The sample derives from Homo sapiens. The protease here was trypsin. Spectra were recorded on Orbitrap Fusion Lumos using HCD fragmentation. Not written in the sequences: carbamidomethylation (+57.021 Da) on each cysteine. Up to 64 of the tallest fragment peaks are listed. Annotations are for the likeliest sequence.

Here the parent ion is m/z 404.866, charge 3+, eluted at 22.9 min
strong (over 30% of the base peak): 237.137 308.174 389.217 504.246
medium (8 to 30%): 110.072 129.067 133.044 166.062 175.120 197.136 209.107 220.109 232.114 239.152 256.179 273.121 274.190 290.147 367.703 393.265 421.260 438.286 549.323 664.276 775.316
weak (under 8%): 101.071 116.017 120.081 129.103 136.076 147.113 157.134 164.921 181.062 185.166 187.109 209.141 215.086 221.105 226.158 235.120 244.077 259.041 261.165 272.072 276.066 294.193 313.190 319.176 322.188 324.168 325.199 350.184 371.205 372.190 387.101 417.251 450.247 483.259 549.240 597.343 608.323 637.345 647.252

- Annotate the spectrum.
  290.147 y2
389.217 y3
504.246 y4
664.276 y5
237.137 b2
308.174 b3
421.260 b4
549.323 b5
273.121 y2-NH3
371.205 y3-H2O
372.190 y3-NH3
647.252 y5-NH3
775.316 y6-NH3
209.141 a2
393.265 a4
209.107 internal-HA
256.179 internal-VR
276.066 internal-CD
313.190 internal-AIQ
322.188 internal-HAI
450.247 internal-HAIQ
101.071 imm(Q)
110.072 imm(H)
133.044 imm(C(cam))

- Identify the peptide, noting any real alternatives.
  VHAIQCDVRD, secure